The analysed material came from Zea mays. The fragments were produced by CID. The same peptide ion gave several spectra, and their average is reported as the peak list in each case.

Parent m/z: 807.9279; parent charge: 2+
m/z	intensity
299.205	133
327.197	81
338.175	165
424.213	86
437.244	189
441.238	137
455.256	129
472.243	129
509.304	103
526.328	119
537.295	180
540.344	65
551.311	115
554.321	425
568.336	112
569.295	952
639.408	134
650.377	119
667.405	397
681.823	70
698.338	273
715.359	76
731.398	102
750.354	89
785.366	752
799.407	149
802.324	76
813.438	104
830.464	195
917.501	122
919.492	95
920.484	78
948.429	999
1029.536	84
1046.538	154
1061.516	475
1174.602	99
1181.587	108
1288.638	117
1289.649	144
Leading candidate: VAGVNLLYSEPPEAR
Posterior probability: 0.99
Elemental formula: C72H115N19O23
Calculated mass: 1613.8413 Da
Residues whose order the peaks leave open: V1-V4, P12-R15
Identified fragments: a4 (299.205); b4 (327.197); b5-NH3 (424.213); b5 (441.238); y4 (472.243); a6 (526.328); b6-NH3 (537.295); b6 (554.321); y5 (569.295); a7 (639.408); b7-NH3 (650.377); b7 (667.405); y6 (698.338); y7 (785.366); precursor-NH3++ (799.407); b8-NH3 (813.438); b8 (830.464); b9 (917.501); y8 (948.429); b10 (1046.538); y9 (1061.516); y10 (1174.602); y11 (1288.638); y11 isotope (1289.649)